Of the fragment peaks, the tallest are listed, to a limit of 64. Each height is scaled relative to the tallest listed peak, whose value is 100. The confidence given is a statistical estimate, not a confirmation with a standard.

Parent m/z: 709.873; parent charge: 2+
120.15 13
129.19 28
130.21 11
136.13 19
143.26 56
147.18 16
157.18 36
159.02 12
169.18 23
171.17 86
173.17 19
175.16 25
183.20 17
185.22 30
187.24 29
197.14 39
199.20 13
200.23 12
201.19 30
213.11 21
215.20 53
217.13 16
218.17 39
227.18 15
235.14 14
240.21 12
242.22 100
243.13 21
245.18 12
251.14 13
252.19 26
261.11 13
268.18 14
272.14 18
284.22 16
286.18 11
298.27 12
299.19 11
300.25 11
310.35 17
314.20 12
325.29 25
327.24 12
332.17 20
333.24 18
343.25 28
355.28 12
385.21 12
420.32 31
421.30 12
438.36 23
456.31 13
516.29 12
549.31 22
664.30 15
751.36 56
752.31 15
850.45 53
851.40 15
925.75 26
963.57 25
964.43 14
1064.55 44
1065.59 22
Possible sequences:
1. GLAITLVSDESDAK | confident
Formula: C60H103N15O24; Calculated monoisotopic mass: 1417.7300 Da; Cleavages seen: 12 of 13; Measured neutral mass: 1417.731 Da; Order taken from the database: G1-L2
Ion assignments: 242.22 b3, 171.17 b2, 751.36 y7, 143.26 a2, 850.45 y8, 1064.55 y10, 218.17 y2, 420.32 y4, 201.19 y2-17, 129.19 y1-18, 963.57 y9, 438.36 b5-18, 1065.59 y10 13C, 549.31 y5, 333.24 y3, 147.18 y1, 664.30 y6, 851.40 y8 13C, 752.31 y7 13C, 964.43 y9 13C, 456.31 b5, 355.28 b4, 327.24 a4, 421.30 y4 13C

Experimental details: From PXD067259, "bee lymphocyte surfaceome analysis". The sample comes from Apis mellifera. The sample: material: hemocytes; extract: cell-surface tryptic shaving peptides. Proteins were cut into peptides with trypsin. The measurements used Orbitrap Exploris 240 as the mass spectrometer and HCD for fragmentation. Low-resolution MS/MS; allow 0.5 m/z on fragment masses.